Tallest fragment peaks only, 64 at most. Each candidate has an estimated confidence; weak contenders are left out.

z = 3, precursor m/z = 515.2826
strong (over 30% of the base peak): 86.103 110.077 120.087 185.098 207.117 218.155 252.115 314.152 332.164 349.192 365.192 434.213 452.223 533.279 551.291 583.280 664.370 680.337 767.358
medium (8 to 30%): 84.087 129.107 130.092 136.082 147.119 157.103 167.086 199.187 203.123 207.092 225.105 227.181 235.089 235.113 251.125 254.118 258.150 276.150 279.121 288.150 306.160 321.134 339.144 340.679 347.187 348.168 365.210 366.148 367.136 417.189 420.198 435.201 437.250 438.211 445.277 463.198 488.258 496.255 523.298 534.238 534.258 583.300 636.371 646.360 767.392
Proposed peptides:
* INHSVLLSPSFMAK	99%
Elemental formula: C70H114N18O19S; Mass error: +2.0 ppm; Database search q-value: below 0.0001; Neutral mass: 1542.826 Da; Residues whose order the peaks leave open: I1-H3, A13-K14
Identified fragments: y2 = 218.155 | y3 = 349.192 | y4 = 496.255 | y5 = 583.300 | y6 = 680.337 | y6^2 = 340.679 | y7 = 767.392 | b3 = 365.192 | b4 = 452.223 | b5 = 551.291 | b5^2 = 276.150 | b6 = 664.370 | y3-NH3 = 332.164 | y9-H2O^2 = 488.258 | b3-H2O = 347.187 | b3-NH3 = 348.168 | b4-H2O = 434.213 | b4-NH3 = 435.201 | b5-H2O = 533.279 | b5-NH3 = 534.258 | b6-H2O = 646.360 | a5 = 523.298 | a6 = 636.371 | NHS-H2O internal = 321.134 | NHS internal = 339.144 | SFM internal = 366.148 | HSVL internal = 437.250 | NHSV internal = 438.211 | PSFM internal = 463.198 | PSFMA internal = 534.238

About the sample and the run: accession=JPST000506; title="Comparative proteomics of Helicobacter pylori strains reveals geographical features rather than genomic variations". Recorded for this sample: organism: Helicobacter pylori. Proteolysis: trypsin.